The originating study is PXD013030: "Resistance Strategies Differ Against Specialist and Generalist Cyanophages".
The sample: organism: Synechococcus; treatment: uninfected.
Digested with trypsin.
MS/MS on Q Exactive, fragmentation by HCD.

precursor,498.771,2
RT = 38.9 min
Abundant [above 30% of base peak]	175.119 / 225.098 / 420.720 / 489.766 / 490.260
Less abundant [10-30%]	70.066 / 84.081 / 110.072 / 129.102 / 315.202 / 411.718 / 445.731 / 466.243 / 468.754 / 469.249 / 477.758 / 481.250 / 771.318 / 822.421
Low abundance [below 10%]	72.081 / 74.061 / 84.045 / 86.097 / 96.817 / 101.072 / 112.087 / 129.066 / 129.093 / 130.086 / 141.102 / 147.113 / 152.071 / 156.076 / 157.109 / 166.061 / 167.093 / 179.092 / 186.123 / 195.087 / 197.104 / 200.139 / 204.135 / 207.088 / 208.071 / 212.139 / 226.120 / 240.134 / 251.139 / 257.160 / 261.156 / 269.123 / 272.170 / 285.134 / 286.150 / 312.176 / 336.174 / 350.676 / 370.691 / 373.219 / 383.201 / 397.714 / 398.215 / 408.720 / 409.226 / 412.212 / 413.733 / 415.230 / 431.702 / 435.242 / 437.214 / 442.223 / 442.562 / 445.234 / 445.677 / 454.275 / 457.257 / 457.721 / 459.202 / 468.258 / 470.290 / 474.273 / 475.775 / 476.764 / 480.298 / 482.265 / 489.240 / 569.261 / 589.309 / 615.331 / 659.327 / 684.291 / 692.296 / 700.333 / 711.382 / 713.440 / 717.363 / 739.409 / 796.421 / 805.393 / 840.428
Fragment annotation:
175.119  y1 +R
711.382  y6
840.428  y7 +E
420.720  y7++
286.150  b2 +RE
822.421  b7
411.718  b7++
157.109  y1-H2O
383.201  y3-H2O
481.250  y4-NH3
412.212  y7-NH3++
269.123  b2-NH3
805.393  b7-NH3
489.766  precursor-H2O++
490.260  precursor-NH3++
70.066  imm. P
84.045  imm. E-H2O
112.087  imm. R-NH3
Sequence: REGRPPER
Estimated probability: 0.55
Alternatives: something unlisted (0.45)
Precursor neutral mass: 995.527 Da